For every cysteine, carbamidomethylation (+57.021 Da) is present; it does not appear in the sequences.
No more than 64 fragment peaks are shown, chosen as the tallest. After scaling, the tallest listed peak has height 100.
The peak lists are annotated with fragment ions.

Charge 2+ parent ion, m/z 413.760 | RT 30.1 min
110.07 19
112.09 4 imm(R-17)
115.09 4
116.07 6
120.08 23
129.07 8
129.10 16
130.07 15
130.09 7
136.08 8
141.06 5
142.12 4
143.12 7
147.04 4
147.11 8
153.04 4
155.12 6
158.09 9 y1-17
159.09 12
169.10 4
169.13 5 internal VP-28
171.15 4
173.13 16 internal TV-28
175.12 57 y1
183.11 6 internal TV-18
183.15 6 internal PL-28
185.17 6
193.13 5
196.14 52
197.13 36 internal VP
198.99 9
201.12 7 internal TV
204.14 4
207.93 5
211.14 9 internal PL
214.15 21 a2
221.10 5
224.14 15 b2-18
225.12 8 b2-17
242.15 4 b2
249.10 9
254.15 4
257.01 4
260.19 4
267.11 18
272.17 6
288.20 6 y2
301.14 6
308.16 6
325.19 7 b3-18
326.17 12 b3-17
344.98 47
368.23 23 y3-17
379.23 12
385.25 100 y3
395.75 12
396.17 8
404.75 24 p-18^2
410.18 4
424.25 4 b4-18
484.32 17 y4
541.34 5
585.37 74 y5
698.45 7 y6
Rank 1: QLTVPLR
Probability correct: 0.99
Intensity explained: 55%

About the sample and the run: Peptides were generated by digestion with trypsin. Fragment spectra were generated by HCD and measured on Q Exactive.